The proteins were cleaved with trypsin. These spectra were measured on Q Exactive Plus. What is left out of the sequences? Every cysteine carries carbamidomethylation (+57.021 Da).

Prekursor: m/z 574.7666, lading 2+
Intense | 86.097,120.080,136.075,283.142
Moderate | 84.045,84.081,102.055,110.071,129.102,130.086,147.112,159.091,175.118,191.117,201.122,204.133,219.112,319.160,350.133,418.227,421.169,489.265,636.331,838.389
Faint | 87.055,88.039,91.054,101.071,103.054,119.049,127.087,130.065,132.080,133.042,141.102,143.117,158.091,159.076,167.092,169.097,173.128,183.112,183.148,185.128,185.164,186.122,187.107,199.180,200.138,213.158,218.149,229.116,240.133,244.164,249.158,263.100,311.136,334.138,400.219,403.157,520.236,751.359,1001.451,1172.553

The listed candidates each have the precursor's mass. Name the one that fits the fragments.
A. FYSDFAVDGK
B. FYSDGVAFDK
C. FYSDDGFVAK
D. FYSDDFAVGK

Option A.

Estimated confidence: very strong
Peak assignments: [(147.11, "y1"), (204.13, "y2"), (319.16, "y3"), (418.23, "y4"), (489.27, "y5"), (636.33, "y6"), (751.36, "y7"), (838.39, "y8"), (1001.45, "y9"), (311.14, "b2"), (129.10, "y1-H2O"), (130.09, "y1-NH3"), (186.12, "y2-H2O"), (187.11, "y2-NH3"), (400.22, "y4-H2O"), (283.14, "a2"), (191.12, "internal FA-CO"), (219.11, "internal FA"), (263.10, "internal DF"), (334.14, "internal DFA"), (350.13, "internal SDF"), (421.17, "internal SDFA"), (84.08, "K-NH3 immonium"), (88.04, "D immonium"), (120.08, "F immonium"), (136.08, "Y immonium")]